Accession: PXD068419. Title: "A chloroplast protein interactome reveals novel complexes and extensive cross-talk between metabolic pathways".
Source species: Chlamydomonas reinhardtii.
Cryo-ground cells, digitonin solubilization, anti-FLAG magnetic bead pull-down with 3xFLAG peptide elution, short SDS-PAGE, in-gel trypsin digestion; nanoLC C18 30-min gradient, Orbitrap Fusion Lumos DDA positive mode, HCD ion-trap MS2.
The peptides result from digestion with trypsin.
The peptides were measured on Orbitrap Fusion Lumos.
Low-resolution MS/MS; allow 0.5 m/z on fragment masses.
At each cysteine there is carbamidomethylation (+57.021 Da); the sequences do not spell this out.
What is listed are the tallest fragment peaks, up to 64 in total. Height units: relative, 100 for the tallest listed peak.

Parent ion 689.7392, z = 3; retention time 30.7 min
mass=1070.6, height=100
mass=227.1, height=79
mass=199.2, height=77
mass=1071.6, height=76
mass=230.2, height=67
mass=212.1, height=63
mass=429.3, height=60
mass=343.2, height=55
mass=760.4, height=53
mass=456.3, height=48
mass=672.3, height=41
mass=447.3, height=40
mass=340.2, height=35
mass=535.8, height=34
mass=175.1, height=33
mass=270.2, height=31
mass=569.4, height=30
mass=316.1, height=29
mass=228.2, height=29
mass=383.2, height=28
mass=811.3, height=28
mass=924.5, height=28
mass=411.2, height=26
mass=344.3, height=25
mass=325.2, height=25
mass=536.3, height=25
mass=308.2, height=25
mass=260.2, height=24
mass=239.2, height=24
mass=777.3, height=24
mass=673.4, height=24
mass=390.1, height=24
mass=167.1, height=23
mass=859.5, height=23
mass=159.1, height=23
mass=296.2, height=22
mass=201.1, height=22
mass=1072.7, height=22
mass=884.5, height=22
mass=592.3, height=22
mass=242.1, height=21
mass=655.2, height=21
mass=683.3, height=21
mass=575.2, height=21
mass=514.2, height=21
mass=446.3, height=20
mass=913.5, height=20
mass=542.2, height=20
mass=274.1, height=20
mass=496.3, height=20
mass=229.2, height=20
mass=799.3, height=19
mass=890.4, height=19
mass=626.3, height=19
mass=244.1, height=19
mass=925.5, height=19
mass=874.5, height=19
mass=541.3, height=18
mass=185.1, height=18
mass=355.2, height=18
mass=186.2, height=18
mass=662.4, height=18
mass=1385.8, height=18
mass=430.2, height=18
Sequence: TKIILISDIPNVGKEGEIK
Estimated confidence: confident
Mods: none | Formula: C93H163N23O29 | Error: -1.4 ppm | Share of listed intensity explained: 41% | Bonds covered: 12 of 18 | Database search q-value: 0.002 | Protein: Large ribosomal subunit protein bL9c (CHLRE_12g556050v5, A0A2K3D5T7) | Order not shown by the fragments: T1-K2, S7-D8, P10-N11, G13-K14, G16-E17, I18-K19
Peak identities:
m/z 1070.6: y10
m/z 1071.6: y10 13C
m/z 230.2: b2
m/z 212.1: b2-H2O
m/z 429.3: y4-NH3
m/z 343.2: b3
m/z 760.4: y7
m/z 456.3: b4
m/z 535.8: y10^2+
m/z 569.4: b5
m/z 325.2: b3-H2O or y9^3+
m/z 260.2: y2
m/z 859.5: y8
m/z 884.5: b8
m/z 592.3: y11^2+
m/z 242.1: y2-H2O
m/z 575.2: y5
m/z 446.3: y4
m/z 1385.8: y13
m/z 430.2: y4-NH3 13C